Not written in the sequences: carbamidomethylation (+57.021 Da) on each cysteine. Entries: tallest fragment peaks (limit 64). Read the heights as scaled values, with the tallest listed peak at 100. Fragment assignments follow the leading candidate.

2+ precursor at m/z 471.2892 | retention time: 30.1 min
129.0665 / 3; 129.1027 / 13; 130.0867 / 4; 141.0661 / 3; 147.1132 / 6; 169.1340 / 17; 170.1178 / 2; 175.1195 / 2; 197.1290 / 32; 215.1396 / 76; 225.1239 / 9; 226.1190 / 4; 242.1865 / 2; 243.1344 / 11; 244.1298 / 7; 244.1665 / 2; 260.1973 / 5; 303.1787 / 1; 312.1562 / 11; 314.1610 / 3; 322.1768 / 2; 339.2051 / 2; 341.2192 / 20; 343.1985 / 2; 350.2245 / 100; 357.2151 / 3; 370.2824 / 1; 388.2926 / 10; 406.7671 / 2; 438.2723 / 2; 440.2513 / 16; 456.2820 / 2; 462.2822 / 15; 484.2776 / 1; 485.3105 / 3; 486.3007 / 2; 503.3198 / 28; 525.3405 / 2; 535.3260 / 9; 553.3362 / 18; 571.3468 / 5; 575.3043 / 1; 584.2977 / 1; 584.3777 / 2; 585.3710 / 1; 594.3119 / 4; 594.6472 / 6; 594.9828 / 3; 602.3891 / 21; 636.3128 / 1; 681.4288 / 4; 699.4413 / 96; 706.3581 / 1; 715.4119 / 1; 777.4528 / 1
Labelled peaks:
mz,ion
147.1132,y1 +K
260.1973,y2 +L
388.2926,y3 +K
503.3198,y4 +D
602.3891,y5 +V
699.4413,y6 +P
350.2245,y6^2
406.7671,y7^2 +L
243.1344,b2 +EL
129.1027,y1-H2O
130.0867,y1-NH3
242.1865,y2-H2O
370.2824,y3-H2O
485.3105,y4-H2O
584.3777,y5-H2O
681.4288,y6-H2O
341.2192,y6-H2O^2
225.1239,b2-H2O
322.1768,b3-H2O
777.4528,b7-H2O
215.1396,a2
462.2822,parent-H2O^2
169.1340,PV-CO internal
197.1290,PV internal
244.1298,DK internal
312.1562,PVD internal
343.1985,VDK internal
357.2151,DKL internal
440.2513,PVDK internal
456.2820,VDKL internal
553.3362,PVDKL internal
Call: ELPVDKLK
Confidence in the match: very strong, 99%
Also possible: none found
Modified residues: none; Formula: C43H76N10O13; Bond coverage: 7 of 7; From protein: rRNA methyltransferase 3, mitochondrial (MRM3, Q9HC36); Protein's organism: Homo sapiens; Order not shown by the fragments: none

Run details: This sample is of Homo sapiens origin. The protein sample was treated with trypsin for digestion. The technique used to fragment the peptides was HCD.